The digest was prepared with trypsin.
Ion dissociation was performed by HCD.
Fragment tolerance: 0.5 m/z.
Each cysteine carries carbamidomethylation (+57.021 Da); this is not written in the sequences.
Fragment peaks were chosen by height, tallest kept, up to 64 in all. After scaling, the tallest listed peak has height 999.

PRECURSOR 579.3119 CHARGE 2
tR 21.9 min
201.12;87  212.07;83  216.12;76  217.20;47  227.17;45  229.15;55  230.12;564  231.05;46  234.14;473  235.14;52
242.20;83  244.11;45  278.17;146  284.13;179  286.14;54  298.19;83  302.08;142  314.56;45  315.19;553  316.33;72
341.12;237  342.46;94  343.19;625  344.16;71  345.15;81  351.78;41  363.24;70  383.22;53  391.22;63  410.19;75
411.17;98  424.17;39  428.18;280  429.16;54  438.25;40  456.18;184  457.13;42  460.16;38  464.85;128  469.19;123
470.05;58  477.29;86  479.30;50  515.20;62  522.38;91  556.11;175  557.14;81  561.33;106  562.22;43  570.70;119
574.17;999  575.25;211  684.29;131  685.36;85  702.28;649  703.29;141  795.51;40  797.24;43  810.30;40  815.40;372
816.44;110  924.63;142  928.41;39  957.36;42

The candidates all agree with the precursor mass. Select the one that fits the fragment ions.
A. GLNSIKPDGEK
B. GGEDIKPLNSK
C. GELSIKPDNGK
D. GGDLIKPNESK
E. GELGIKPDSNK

Choose D, GGDLIKPNESK. Matched b and y ions: 0 for A, 6 for B, 3 for C, 16 for D and 3 for E.

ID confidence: 99%
Identified fragments: {"212.07": "b3-18", "216.12": "y2-18", "230.12": "b3", "234.14": "y2", "315.19": "a4", "343.19": "b4", "345.15": "y3-18", "351.78": "y6(2+)", "363.24": "y3", "438.25": "b5-18", "456.18": "b5", "457.13": "b5+i", "460.16": "y4-17", "464.85": "y8(2+)", "477.29": "y4", "522.38": "y9(2+)", "574.17": "y5", "575.25": "y5+i", "684.29": "y6-18", "702.28": "y6", "703.29": "y6+i", "795.51": "b8", "815.40": "y7", "816.44": "y7+i", "924.63": "b9", "928.41": "y8"}